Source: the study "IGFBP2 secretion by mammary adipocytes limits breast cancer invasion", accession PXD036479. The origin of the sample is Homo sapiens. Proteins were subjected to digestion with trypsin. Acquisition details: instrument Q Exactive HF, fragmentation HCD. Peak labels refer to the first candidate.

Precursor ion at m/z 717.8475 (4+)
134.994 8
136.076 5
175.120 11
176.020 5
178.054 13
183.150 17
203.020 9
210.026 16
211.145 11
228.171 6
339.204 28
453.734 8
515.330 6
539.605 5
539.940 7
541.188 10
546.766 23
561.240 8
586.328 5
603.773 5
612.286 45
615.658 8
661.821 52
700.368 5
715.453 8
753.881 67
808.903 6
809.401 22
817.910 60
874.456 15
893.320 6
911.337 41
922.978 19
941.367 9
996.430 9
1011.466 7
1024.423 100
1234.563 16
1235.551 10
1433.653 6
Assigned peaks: 136.076 imm(Y), 175.120 y1, 183.150 internal LP-CO, 211.145 internal LP, 339.204 internal PLQ, 453.734 y7^2+, 541.188 b4, 546.766 y9^2+, 561.240 b10^2+, 603.773 y10-NH3^2+, 612.286 y10^2+, 615.658 y16^3+, 661.821 y11^2+, 753.881 y13^2+, 808.903 y14-H2O^2+, 809.401 y14-NH3^2+, 817.910 y14^2+, 874.456 y15^2+, 893.320 b8-H2O, 911.337 b8, 922.978 y16^2+, 996.430 a9, 1024.423 b9, 1234.563 b11, 1433.653 b13
Potential peptides:
1. C(+39.99)YPHPGSELPLQALVMGEGTC(+57.02)EKRR	70%